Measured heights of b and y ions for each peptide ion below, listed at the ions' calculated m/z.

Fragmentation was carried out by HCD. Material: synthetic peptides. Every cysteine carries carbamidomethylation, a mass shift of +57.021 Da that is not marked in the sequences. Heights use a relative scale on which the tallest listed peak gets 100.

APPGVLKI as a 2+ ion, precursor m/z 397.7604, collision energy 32
132.102	13	y1
169.097	44	b2
260.197	36	y2
266.150	1	b3
313.715	22	y6(2+)
362.242	36	y7(2+)
373.281	16	y3
422.240	1	b5
472.349	2	y4
529.371	10	y5
535.324	2	b6
626.424	100	y6
723.476	5	y7

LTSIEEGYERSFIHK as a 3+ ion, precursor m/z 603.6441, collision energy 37
147.113	43	y1
215.139	50	b2
284.172	100	y2
397.256	17	y3
568.796	20	y9(2+)
631.356	5	y5
633.304	26	b11(2+)
697.839	55	y11(2+)
754.381	22	y12(2+)
787.457	11	y6
797.897	48	y13(2+)
848.420	23	y14(2+)
916.500	6	y7
1079.563	6	y8
1136.585	37	y9
1265.601	28	b11
1394.670	25	y11

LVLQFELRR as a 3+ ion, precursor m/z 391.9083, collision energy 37
175.119	100	y1
213.160	27	b2
222.656	21	y3(2+)
287.177	3	y4(2+)
331.220	4	y2
360.711	20	y5(2+)
424.741	39	y6(2+)
444.304	14	y3
481.283	87	y7(2+)
530.817	24	y8(2+)
573.347	8	y4
720.415	19	y5
848.474	7	y6

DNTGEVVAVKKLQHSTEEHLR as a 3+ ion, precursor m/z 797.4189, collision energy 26
230.077	33	b2
331.125	11	b3
504.746	11	y8(2+)
517.189	22	b5
616.257	11	b6
689.365	11	y11(2+)
753.413	44	y12(2+)
760.415	11	b14(2+)
802.947	22	y13(2+)
838.466	89	y14(2+)
871.427	22	y7
888.000	100	y15(2+)
937.534	67	y16(2+)
1002.055	22	y17(2+)
1030.566	56	y18(2+)
1081.090	22	y19(2+)

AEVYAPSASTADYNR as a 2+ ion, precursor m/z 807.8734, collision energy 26
201.087	12	b2
289.162	1	y2
300.155	20	b3
452.225	3	y3
463.219	10	b4
534.256	17	b5
541.249	21	y10(2+)
567.252	2	y4
576.768	9	y11(2+)
638.289	2	y5
658.299	2	y12(2+)
707.833	2	y13(2+)
739.337	2	y6
826.369	8	y7
897.406	3	y8
984.438	3	y9
1081.491	100	y10
1152.528	18	y11
1315.591	10	y12

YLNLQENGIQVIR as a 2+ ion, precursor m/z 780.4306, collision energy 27
175.119	24	y1
277.155	45	b2
288.203	23	y2
387.271	20	y3
391.198	92	b3
504.282	22	b4
515.330	39	y4
528.793	9	y9(2+)
585.336	5	y10(2+)
628.414	7	y5
632.340	9	b5
642.357	10	y11(2+)
685.436	31	y6
698.899	4	y12(2+)
761.383	6	b6
799.478	53	y7
875.426	2	b7
928.521	92	y8
932.447	2	b8
1045.531	3	b9
1056.580	100	y9
1169.664	36	y10
1173.590	2	b10
1272.658	2	b11
1283.707	36	y11
1385.742	1	b12

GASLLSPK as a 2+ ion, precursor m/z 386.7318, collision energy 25
129.066	34	b2
147.113	7	y1
216.098	14	b3
244.166	40	y2
279.186	3	y5(2+)
322.703	6	y6(2+)
329.182	3	b4
331.198	38	y3
444.282	67	y4
557.366	26	y5
644.398	100	y6

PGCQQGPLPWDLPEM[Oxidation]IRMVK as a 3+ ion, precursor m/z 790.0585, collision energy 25
510.272	50	y8(2+)
566.815	75	y9(2+)
571.229	25	b5
765.894	75	y12(2+)
838.388	75	b8
870.962	50	y14(2+)
899.473	100	y15(2+)
1019.538	75	y8
1236.547	50	b11

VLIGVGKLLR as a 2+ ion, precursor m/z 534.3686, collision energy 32
175.119	5	y1
213.160	48	b2
293.705	2	y5(2+)
326.244	2	b3
343.240	5	y6(2+)
371.750	20	y7(2+)
383.265	7	b4
401.287	5	y3
428.292	66	y8(2+)
484.834	24	y9(2+)
529.382	3	y4
586.404	42	y5
685.472	13	y6
742.493	100	y7
780.534	2	b8
855.577	90	y8
968.661	7	y9

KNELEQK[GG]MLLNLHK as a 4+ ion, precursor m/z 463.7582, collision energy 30
142.589	2	y2(2+)
147.113	22	y1
243.145	14	b2
256.153	8	y4(2+)
284.172	51	y2
312.695	11	y5(2+)
369.237	8	y6(2+)
372.188	47	b3
397.256	26	y3
434.757	25	y7(2+)
485.272	50	b4
492.759	23	b7(2+)
511.299	100	y4
537.296	6	y12(3+)
555.826	27	y8(2+)
558.279	11	b8(2+)
569.307	4	b13(3+)
614.314	33	b5
614.821	4	b9(2+)
619.856	7	y9(2+)
624.383	76	y5
684.377	7	y10(2+)
737.467	38	y6
742.373	20	b6
805.440	6	y12(2+)
868.507	21	y7

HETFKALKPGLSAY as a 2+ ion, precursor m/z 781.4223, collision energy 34
182.081	10	y1
253.118	5	y2
267.109	100	b2
340.150	3	y3
368.156	18	b3
478.272	3	b8(2+)
515.225	6	b4
597.848	3	y11(2+)
607.309	48	y6
611.851	4	b11(2+)
643.320	7	b5
655.367	3	b12(2+)
690.885	4	b13(2+)
712.893	1	y13(2+)
714.357	8	b6
735.404	13	y7
827.441	11	b7
848.488	4	y8
919.525	6	y9
955.536	4	b8
1047.620	4	y10
1194.688	3	y11
1295.736	7	y12
1424.778	2	y13

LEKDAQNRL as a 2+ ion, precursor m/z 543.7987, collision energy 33
243.134	15	b2
288.203	2	y2
371.229	1	b3
402.246	10	y3
422.735	80	y7(2+)
478.251	25	b8(2+)
486.256	8	b4
487.257	36	y8(2+)
530.305	15	y4
557.293	3	b5
601.342	54	y5
716.369	100	y6
844.464	62	y7
955.496	2	b8
973.506	16	y8

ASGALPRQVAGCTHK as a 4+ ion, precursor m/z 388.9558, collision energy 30
147.113	7	y1
159.076	13	b2
216.098	18	b3
284.172	10	y2
301.639	2	y5(2+)
337.158	3	y6(2+)
385.201	7	y10(3+)
422.896	2	y11(3+)
528.772	3	y9(2+)
545.250	3	y4
577.298	100	y10(2+)
602.271	17	y5
633.840	22	y11(2+)
669.359	12	y12(2+)
673.309	14	y6
697.870	11	y13(2+)
772.377	2	y7
900.436	2	y8

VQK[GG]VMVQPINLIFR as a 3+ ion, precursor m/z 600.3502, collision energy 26
175.119	4	y1
228.134	15	b2
322.187	6	y2
350.694	2	b5(2+)
400.228	10	b6(2+)
435.271	9	y3
436.771	34	y7(2+)
464.258	16	b7(2+)
470.272	4	b3
500.801	2	y8(2+)
512.784	5	b8(2+)
548.355	4	y4
569.341	7	b4
662.398	36	y5
700.381	24	b5
775.482	7	y6
786.458	13	y12(2+)
799.449	18	b6
850.487	2	y13(2+)
872.535	100	y7
927.508	15	b7
1000.594	6	y8